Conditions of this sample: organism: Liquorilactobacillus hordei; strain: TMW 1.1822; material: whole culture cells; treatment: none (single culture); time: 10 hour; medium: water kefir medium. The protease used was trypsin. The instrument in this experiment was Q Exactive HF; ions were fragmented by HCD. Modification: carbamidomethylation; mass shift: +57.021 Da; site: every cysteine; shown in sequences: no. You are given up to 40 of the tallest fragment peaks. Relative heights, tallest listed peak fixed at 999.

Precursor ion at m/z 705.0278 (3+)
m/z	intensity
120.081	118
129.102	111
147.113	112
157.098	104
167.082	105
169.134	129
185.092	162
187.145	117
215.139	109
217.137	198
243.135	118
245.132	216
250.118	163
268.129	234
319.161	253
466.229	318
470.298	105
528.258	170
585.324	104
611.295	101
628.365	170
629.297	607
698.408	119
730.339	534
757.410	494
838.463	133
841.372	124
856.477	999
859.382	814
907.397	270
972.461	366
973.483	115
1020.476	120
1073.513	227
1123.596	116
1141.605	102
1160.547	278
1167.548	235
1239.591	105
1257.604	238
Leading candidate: GTLDKIEVPSTLETYFGDK
Posterior probability: 99%
Alternative assignments: none found
Molecular formula: C95H149N21O33
Calculated monoisotopic mass: 2112.0627 Da
Precursor error: -0.5 ppm
Backbone bonds with an ion: 12 of 18
Organism: Liquorilactobacillus hordei
Observed mass: 2112.062 Da
Stretches of unproven order: G1-I6, G17-D18
Peak identities: {"b(8)": 856.477, "y(7)": 859.382, "y(5)": 629.297, "y(6)": 730.339, "b(7)": 757.410, "y(8)": 972.461, "y(4)": 466.229, "y(10)": 1160.547, "y(3)": 319.161, "y(11)": 1257.604, "y(9)": 1073.513, "y(9)-18(2+)": 528.258, "b(6)": 628.365, "int PS": 185.092, "b(8)-18": 838.463, "y(7)-18": 841.372, "int IE": 243.135, "Imm-F": 120.081, "int TL-28": 187.145, "b(11)-18": 1123.596, "y(1)": 147.113, "y(1)-18": 129.102, "int TL": 215.139, "y(11)-18": 1239.591, "int LDKI": 470.298, "int PS-18": 167.082, "int PS-28": 157.098, "b(11)": 1141.605}